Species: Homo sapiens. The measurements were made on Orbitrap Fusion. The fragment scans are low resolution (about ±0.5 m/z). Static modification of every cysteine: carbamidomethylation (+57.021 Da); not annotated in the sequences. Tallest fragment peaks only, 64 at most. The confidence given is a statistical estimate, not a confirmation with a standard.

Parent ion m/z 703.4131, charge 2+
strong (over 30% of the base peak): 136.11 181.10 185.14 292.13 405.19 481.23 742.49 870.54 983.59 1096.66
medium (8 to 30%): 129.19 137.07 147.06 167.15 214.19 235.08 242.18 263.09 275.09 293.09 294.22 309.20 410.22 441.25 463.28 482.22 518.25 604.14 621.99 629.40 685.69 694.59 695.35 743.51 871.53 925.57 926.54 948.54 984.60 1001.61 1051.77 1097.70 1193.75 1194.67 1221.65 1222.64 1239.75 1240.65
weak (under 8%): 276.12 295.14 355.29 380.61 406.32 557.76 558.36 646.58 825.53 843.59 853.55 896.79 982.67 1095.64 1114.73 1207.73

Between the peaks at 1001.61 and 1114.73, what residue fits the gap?
The gap comes to 113.12. The residue that fits is leucine or isoleucine (L/I), residue mass 113.08.

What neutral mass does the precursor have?
Neutral mass = 2 × (m/z − 1.00728) = 1404.812 Da.

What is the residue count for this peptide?
It contains 11 residues.

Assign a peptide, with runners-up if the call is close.
YQLLQLR[Label:13C(6)15N(4)]PAQR[Label:13C(6)15N(4)] (prob. 99%)

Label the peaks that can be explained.
y1-H2O at 167.15, y1 at 185.14, b2-NH3 at 275.09, b2 at 292.13, y6++ at 380.61, b3 at 405.19, b3 isotope at 406.32, y4-H2O or b7++ at 463.28, y4 at 481.23, y4 isotope at 482.22, b4 at 518.25, y9++ at 557.76, y10++ at 621.99, b5-NH3 or y5-H2O at 629.40, p-H2O++ at 694.59, b7 at 925.57, b7 isotope at 926.54, y8 at 1001.61, y9 at 1114.73, b10 at 1221.65, b10 isotope at 1222.64

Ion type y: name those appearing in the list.
y1, y4, y6, y8, y9 and y10.